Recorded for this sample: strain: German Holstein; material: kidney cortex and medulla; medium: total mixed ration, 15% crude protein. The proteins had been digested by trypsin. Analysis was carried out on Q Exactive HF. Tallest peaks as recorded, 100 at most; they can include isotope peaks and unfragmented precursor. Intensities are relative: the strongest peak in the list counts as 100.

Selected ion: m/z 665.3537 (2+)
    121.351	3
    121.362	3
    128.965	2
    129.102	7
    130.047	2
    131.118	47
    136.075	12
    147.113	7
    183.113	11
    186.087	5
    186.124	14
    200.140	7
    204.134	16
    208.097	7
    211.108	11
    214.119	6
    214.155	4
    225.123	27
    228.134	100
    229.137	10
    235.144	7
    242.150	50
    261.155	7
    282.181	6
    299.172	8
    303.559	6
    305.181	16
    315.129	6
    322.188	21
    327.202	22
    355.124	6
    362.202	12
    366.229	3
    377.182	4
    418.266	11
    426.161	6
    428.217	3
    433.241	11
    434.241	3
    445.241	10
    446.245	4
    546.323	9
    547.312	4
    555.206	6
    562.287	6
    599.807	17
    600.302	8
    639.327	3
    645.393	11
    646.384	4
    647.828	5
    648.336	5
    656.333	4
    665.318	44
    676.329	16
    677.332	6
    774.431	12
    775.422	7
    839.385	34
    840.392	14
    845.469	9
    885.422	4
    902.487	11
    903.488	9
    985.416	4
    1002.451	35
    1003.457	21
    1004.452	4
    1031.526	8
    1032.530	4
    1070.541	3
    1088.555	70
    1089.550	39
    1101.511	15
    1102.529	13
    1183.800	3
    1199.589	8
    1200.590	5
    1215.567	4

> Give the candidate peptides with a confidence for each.
1) LQGEGAEVQLTGK [99%]

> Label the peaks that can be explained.
129.102 y1-H2O, 147.113 y1, 186.124 y2-H2O, 204.134 y2, 214.155 a2, 225.123 b2-NH3, 242.150 b2, 299.172 b3, 305.181 y3, 315.129 QGE internal, 418.266 y4, 428.217 b4, 546.323 y5, 599.807 y12-H2O^2, 645.393 y6, 774.431 y7, 845.469 y8, 902.487 y9, 903.488 y9 isotope, 1031.526 y10, 1032.530 y10 isotope, 1070.541 y11-H2O, 1088.555 y11, 1089.550 y11 isotope, 1199.589 y12-NH3, 1200.590 y12-NH3 isotope
Further peaks fit a co-eluting peptide: INVYYNEATGGK (2+), giving 228.134 b2, 261.155 y3, 327.202 b3, 362.202 y4, 433.241 y5, 676.329 y7, 839.385 y8, 1002.451 y9, 1101.511 y10, 1215.567 y11